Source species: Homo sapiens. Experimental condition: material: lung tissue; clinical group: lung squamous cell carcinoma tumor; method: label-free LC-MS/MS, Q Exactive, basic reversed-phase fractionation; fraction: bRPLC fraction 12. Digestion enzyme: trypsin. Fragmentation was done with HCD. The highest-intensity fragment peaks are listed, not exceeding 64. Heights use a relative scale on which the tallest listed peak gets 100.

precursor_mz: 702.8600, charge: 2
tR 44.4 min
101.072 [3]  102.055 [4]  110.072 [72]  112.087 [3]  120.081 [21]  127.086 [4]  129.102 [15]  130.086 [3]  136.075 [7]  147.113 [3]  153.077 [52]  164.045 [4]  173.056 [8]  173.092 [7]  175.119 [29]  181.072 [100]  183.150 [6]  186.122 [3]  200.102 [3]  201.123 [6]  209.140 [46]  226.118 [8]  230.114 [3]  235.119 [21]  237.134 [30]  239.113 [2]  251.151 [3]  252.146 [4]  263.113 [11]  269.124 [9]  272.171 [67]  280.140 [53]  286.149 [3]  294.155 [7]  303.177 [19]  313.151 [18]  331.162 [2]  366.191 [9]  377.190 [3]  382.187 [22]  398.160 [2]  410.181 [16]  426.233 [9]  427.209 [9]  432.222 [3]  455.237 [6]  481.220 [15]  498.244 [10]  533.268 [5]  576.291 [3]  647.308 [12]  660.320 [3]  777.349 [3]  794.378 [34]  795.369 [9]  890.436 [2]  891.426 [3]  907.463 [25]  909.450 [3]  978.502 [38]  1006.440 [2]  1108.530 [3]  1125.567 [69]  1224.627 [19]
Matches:
- (carb)-HVFAIFNTEQR - fairly high
Molecular formula: C63H93N19O18; Calculated mass: 1403.6946 Da; Error: +7.7 ppm; Intensity explained: 59%; Protein: Dynamin-2 (DNM2, P50570); Species: Homo sapiens; Precursor neutral mass: 1403.705 Da; Order not shown by the fragments: none
Marked peaks:
101.07  immonium Q
102.06  immonium E
110.07  immonium H
112.09  immonium R-NH3
120.08  immonium F
153.08  a1
175.12  y1
181.07  b1
252.15  a2
280.14  b2
286.15  y2-NH3
303.18  y2
427.21  b3
432.22  y3
498.24  b4
533.27  y4
647.31  y5
777.35  y6-NH3
794.38  y6
890.44  y7-NH3
907.46  y7
978.50  y8
1125.57  y9
1224.63  y10